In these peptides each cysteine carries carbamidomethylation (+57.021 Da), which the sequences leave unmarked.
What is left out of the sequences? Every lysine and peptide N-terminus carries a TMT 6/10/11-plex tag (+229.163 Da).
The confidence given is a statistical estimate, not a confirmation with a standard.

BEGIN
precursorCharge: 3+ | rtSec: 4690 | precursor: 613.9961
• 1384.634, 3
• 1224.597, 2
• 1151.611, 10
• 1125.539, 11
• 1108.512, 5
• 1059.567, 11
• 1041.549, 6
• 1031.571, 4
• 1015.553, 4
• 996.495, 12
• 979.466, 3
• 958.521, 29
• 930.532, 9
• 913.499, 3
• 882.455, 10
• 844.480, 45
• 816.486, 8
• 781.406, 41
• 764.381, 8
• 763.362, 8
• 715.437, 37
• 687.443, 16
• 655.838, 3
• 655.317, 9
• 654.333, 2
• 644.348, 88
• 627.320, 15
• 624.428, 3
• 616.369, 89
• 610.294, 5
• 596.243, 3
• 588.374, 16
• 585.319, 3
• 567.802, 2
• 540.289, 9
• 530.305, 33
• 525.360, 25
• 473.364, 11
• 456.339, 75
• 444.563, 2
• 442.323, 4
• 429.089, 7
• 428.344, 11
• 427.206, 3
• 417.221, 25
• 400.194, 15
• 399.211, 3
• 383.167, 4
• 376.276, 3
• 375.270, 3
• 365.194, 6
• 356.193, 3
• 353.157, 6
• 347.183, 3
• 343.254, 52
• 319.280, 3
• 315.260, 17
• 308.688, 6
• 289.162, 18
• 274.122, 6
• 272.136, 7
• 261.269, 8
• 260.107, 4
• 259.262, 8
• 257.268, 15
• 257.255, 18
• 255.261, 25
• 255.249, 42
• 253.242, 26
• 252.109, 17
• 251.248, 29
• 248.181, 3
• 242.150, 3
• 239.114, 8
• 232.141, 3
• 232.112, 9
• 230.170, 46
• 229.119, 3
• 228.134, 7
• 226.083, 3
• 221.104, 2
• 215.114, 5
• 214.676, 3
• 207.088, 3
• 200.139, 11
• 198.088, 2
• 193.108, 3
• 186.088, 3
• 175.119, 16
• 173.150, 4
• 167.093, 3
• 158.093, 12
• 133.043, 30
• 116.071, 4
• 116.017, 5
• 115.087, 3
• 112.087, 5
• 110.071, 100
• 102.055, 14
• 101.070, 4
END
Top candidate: LICVENTHNIQGGR - confident
Modifications: only the fixed ones; Elemental formula: C74[13C]4H131N24[15N]O24S; Calculated monoisotopic mass: 1838.9624 Da; Source protein: Threonine aldolase 1 (A0A3Q2DHE5); Position in protein: 187-200; Organism: Cyprinodon variegatus; Precursor neutral mass: 1838.966 Da; Residues whose order the peaks leave open: none
Annotated peaks: 101.07 imm. Q, 102.06 imm. E, 110.07 imm. H, 112.09 imm. R-NH3, 133.04 imm. C(cam), 158.09 y1-NH3+, 175.12 y1+, 186.09 int QG, 200.14 int NI-CO, 215.11 y2-NH3+, 221.10 int TH-H2O, 228.13 int NI, 229.12 int VE, 230.17 intact tag, 232.11 int CV-CO, 232.14 y2+, 239.11 int TH, 242.15 int IQ, 252.11 int HN, 260.11 int CV, 272.14 y3-NH3+, 274.12 int IC, 289.16 y3+, 315.26 a1+, 343.25 b1+, 353.16 int NTH, 356.19 int NIQ, 365.19 int HNI, 399.21 y4-H2O+, 400.19 y4-NH3+, 417.22 y4+, 428.34 a2+, 456.34 b2+, 530.31 y5+, 588.37 a3+, 616.37 b3+, 627.32 y6-NH3+, 644.35 y6+, 655.84 b9++, 687.44 a4+, 715.44 b4+, 764.38 y7-NH3+, 781.41 y7+, 816.49 a5+, 844.48 b5+, 882.46 y8+, 930.53 a6+, 958.52 b6+, 979.47 y9-NH3+, 996.50 y9+, 1031.57 a7+, 1059.57 b7+, 1108.51 y10-NH3+, 1125.54 y10+, 1224.60 y11+, 1384.63 y12+

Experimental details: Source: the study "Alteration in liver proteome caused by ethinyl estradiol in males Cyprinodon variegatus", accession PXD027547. Source organism: Cyprinodon variegatus. The study asks how the synthetic estrogen ethinyl estradiol changes the liver proteome of adult male sheepshead minnow. Fish were exposed to 100 ng/L ethinyl estradiol or a DMSO solvent control for 7 days. Five pools per treatment, each of three fish, were labelled in one TMT10-plex set and split into 8 fractions. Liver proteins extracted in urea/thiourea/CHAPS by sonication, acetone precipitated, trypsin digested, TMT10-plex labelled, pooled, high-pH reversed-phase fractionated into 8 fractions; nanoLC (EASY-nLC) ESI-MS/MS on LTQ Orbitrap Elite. Sample details: run type: fraction series; material: liver; sex: male; TMT mix: 5 ethinyl estradiol 100 ng/L pools and 5 solvent control (DMSO) pools; time: 7 days exposure. The protease used was trypsin. Tandem mass spectra were obtained on LTQ Orbitrap Elite.